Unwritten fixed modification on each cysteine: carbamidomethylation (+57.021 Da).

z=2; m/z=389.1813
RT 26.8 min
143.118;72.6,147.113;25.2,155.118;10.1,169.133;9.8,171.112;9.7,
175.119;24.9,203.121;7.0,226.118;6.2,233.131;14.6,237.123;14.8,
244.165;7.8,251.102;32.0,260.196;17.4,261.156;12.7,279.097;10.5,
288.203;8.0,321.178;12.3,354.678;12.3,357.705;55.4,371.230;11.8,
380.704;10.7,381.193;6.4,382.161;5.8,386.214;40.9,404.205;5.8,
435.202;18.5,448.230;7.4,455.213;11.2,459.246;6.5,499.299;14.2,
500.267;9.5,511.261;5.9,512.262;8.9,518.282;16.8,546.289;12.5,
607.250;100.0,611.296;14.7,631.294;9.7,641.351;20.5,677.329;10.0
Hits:
#1 LGGENCK (65%)
Peak assignments:
147.113  y1
607.250  y5
171.112  b2
143.118  a2

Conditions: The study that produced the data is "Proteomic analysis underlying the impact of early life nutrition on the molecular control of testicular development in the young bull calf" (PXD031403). The biological source of the sample is Bos taurus. Conditions of this sample: material: testes parenchyma. Proteins were subjected to digestion with trypsin. Spectra were acquired by HCD fragmentation; the instrument was Q Exactive.